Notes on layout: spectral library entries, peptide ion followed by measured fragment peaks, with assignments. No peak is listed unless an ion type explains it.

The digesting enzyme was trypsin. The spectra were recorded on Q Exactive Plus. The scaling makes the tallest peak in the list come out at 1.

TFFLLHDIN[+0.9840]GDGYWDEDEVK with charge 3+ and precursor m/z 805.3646
221.128=1.000 = a2
245.076=0.049 = internal DE
246.181=0.118 = y2
249.123=0.288 = b2
251.149=0.045 = internal LH
253.092=0.081 = internal HD
261.159=0.054 = internal FL
357.212=0.050 = y3-H2O
360.102=0.026 = internal DED
366.177=0.103 = internal LHD
375.223=0.046 = y3
396.188=0.083 = b3
452.188=0.128 = y7-NH3^2
460.700=0.027 = y7^2
479.260=0.046 = internal LLHD
489.147=0.074 = internal DEDE
490.251=0.092 = y4
509.276=0.028 = b4
511.301=0.027 = internal FLLH
601.280=0.025 = y5-H2O
619.290=0.164 = y5
734.319=0.487 = y6
759.418=0.026 = b6
874.446=0.136 = b7
896.867=0.067 = y15^2
920.397=0.655 = y7
953.408=0.047 = y16^2
987.528=0.118 = b8
1009.957=0.044 = y17^2
1102.561=0.025 = b9
1140.483=0.098 = y9
1255.503=0.026 = y10
1274.606=0.026 = b11
1312.526=0.095 = y11
1331.625=0.171 = b12
1427.556=0.155 = y12
1494.690=0.096 = b13
1540.643=0.024 = y13
1541.655=0.026 = y13+i
1655.680=0.055 = y14
Probability correct: 99%

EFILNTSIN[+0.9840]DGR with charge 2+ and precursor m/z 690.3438
102.055=0.053 = a1
120.081=0.395 = Imm-F
173.129=0.060 = internal SI-CO
175.119=0.193 = y1
201.123=0.110 = internal SI
216.098=0.052 = internal NT
228.134=0.062 = internal LN
232.140=0.489 = y2
233.164=0.114 = internal FI-CO
249.123=0.571 = a2
259.108=0.178 = b2-H2O
261.158=0.059 = internal FI
277.118=1.000 = b2
347.166=0.510 = y3
372.191=0.203 = b3-H2O
390.202=0.319 = b3
430.199=0.047 = y8-H2O^2
462.194=0.286 = y4
575.278=0.063 = y5
662.309=0.393 = y6
763.354=0.401 = y7
859.385=0.116 = y8-H2O
860.370=0.159 = y8-NH3
877.401=0.704 = y8
973.453=0.128 = y9-NH3
990.484=0.632 = y9
1103.558=0.151 = y10
Probability correct: 99%

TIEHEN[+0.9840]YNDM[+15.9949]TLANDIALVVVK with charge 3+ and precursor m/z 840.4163
187.145=0.357 = a2
215.139=0.204 = b2
246.180=0.263 = y2
263.070=0.084 = internal DM[+15.9949]
345.249=0.258 = y3
444.319=0.188 = y4
557.400=0.091 = y5
559.226=0.207 = b9^2
628.441=0.316 = y6
632.743=0.204 = b10^2
674.258=0.424 = b11-H2O^2
683.271=0.231 = b11^2
725.305=0.095 = b6
741.523=0.198 = y7
856.548=0.256 = y8
888.376=0.236 = b7
970.597=0.579 = y9
1002.418=0.272 = b8
1041.632=1.000 = y10
1117.438=0.542 = b9
1154.722=0.326 = y11
1255.758=0.152 = y12
1264.476=0.095 = b10
1347.518=0.225 = b11-H2O
1365.515=0.089 = b11
Probability correct: 95%